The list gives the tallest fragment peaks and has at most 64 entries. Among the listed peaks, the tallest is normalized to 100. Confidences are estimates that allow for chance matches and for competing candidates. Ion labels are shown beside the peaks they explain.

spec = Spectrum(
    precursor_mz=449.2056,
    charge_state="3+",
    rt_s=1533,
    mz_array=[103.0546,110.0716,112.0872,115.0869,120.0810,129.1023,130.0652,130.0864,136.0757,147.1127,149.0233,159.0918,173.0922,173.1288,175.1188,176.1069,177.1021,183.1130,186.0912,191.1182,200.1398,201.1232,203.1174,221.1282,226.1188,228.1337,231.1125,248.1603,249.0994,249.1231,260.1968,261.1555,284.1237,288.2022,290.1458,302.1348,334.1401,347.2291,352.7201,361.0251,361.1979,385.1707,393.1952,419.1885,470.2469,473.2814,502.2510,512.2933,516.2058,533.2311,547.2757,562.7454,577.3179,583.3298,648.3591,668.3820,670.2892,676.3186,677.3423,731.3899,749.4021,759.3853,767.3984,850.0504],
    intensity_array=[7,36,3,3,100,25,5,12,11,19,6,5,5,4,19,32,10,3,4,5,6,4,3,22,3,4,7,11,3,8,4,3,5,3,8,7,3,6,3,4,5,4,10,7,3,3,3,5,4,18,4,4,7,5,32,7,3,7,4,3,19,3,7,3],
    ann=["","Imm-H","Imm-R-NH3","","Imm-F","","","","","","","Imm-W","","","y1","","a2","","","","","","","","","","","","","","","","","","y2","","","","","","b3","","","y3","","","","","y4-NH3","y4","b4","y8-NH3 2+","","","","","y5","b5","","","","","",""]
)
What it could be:
1) GFRWEHNEDR	confident, 99%
Modifications: none; Calculated monoisotopic mass: 1344.5959 Da; Error: -0.7 ppm; Matched intensity: 39%; Backbone bonds with an ion: 7 of 9; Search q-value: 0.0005; Taxon: Sparus aurata

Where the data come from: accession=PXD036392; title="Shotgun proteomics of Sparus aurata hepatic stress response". The sample analysed here came from Sparus aurata. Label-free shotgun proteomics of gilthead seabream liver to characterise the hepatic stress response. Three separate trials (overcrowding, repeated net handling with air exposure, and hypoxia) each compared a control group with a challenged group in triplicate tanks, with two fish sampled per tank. Sample details: material: liver; trial: overcrowding; time: 54 days. Proteolytic enzyme: trypsin. Note that the instrument was Q Exactive.